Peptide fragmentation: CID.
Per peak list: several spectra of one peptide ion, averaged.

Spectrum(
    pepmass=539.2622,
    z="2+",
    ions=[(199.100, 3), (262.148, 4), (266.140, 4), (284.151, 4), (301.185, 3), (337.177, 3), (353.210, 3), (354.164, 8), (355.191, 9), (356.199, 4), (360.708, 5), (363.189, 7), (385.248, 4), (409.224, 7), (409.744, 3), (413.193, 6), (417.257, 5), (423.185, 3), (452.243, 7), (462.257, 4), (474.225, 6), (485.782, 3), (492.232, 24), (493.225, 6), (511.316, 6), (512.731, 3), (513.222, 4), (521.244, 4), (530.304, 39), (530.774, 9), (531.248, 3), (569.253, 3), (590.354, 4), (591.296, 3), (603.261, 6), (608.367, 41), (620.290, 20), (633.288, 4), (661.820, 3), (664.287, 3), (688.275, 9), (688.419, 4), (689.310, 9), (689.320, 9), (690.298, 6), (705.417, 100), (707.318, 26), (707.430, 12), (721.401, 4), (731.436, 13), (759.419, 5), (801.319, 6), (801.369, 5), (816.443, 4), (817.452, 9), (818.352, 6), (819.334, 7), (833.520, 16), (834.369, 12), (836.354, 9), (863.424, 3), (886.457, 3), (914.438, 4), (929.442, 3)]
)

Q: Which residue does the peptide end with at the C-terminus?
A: That is arginine (R).

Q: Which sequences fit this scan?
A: QLESQETSR - confident

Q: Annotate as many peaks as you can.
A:
- y2, 262.148
- y3, 363.189
- y4, 492.232
- y5, 620.290
- y6, 707.318
- y6 2+, 354.164
- y7, 836.354
- y4-H2O, 474.225
- y5-NH3, 603.261
- y6-H2O, 689.320
- y6-NH3, 690.298
- y7-H2O, 818.352
- y7-NH3, 819.334
- b5-NH3, 569.253

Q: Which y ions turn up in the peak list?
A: y2, y3, y4, y5, y6 and y7.

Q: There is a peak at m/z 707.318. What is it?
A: Ion: y6. m/z: 707.318. Corresponds to the last 6 residues (SQETSR), charge 1+.